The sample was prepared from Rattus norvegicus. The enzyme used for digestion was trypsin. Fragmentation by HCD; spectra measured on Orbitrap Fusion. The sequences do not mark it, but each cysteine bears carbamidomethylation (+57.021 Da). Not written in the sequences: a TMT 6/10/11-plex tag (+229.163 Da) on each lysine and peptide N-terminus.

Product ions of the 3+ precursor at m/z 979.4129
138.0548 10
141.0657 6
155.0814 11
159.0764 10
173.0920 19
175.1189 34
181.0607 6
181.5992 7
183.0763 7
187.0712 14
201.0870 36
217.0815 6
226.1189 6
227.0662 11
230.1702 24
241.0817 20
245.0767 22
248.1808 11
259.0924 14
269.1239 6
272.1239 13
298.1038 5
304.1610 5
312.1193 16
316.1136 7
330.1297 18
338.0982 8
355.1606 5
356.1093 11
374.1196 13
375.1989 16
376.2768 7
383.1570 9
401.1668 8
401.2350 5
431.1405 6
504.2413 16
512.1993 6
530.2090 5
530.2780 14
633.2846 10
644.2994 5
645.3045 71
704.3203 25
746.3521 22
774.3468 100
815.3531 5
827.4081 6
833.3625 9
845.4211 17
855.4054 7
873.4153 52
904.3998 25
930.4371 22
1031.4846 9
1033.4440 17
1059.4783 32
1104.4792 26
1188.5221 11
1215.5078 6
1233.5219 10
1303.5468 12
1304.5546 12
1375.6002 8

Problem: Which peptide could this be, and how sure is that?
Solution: GGGEDEVGEEDEEAAEAEAEAEEAER (near certain, 99%)

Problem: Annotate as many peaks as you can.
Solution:
- 159.08: int GE-28
- 173.09: int EA-28
- 175.12: y1
- 183.08: int EA-18
- 187.07: int GE
- 201.09: int EA
- 217.08: int ED-28
- 227.07: int ED-18
- 230.17: whole tag
- 241.08: int EE-18
- 245.08: int ED
- 259.09: int EE
- 272.12: int EAA
- 298.10: int GEE-18
- 304.16: y2
- 312.12: int EEA-18
- 316.11: int GEE
- 330.13: int EEA
- 356.11: int EDE-18
- 374.12: int EDE
- 375.20: y3
- 401.17: int DEVG
- 401.24: b3
- 431.14: int GEDE
- 504.24: y4
- 530.28: b4
- 633.28: y5
- 645.30: b5
- 704.32: y6
- 746.35: a6
- 774.35: b6
- 815.35: y7-18
- 833.36: y7
- 845.42: a7
- 855.41: b7-18
- 873.42: b7
- 904.40: y8
- 930.44: b8
- 1031.48: a9
- 1033.44: y9
- 1059.48: b9
- 1104.48: y10
- 1188.52: b10
- 1215.51: y11-18
- 1233.52: y11
- 1303.55: b11
- 1304.55: y12
- 1375.60: y13

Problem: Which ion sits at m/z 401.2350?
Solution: m/z 401.2350: b3, the first 3 residues (GGG), charge 1+.

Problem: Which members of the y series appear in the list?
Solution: y1, y2, y3, y4, y5, y6, y7, y8, y9, y10, y11, y12 and y13.

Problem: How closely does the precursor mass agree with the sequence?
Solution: Calculated m/z 979.4128 implies an error of +0.1 ppm.

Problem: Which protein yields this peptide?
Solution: Neurosecretory protein VGF (Vgf, P20156), residues 375 to 400.